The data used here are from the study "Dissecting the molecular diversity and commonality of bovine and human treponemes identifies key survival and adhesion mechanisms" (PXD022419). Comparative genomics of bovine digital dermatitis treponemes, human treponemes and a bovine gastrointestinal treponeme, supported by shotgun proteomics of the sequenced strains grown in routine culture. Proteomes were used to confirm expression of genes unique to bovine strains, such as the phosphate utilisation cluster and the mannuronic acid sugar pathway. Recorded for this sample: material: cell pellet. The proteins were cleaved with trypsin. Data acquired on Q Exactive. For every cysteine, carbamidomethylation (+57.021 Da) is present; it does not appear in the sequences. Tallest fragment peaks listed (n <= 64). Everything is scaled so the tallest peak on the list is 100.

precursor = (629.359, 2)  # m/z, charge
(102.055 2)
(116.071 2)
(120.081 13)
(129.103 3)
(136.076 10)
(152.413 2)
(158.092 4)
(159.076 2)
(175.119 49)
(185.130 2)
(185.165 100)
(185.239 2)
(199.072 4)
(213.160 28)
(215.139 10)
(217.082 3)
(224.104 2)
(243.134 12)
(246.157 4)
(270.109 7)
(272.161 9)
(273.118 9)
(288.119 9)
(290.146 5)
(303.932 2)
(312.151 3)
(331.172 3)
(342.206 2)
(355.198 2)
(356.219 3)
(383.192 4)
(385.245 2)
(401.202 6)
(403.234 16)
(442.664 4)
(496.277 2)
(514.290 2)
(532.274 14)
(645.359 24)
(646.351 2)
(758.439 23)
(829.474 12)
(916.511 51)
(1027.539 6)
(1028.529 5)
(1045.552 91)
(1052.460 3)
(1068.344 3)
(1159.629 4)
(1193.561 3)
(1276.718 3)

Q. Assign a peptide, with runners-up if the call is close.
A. VIESALLEIDR
Confidence: very strong, 99%

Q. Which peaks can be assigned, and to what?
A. immonium E at 102.055 | y1-NH3+ at 158.092 | internal SA at 159.076 | y1+ at 175.119 | internal AL at 185.130 | a2+ at 185.165 | internal ES-H2O at 199.072 | b2+ at 213.160 | internal IE-CO at 215.139 | internal ES at 217.082 | internal IE at 243.134 | internal ESA-H2O at 270.109 | internal SAL at 272.161 | y2-NH3+ at 273.118 | internal ESA at 288.119 | y2+ at 290.146 | b3+ at 342.206 | internal LLE at 356.219 | internal SALL at 385.245 | internal IESA at 401.202 | y3+ at 403.234 | y4+ at 532.274 | y5+ at 645.359 | y6+ at 758.439 | y7+ at 829.474 | y8+ at 916.511 | y9-H2O+ at 1027.539 | y9-NH3+ at 1028.529 | y9+ at 1045.552

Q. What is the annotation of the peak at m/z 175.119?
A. m/z 175.119 is identified as y1+, representing the last residue (R), charge 1+.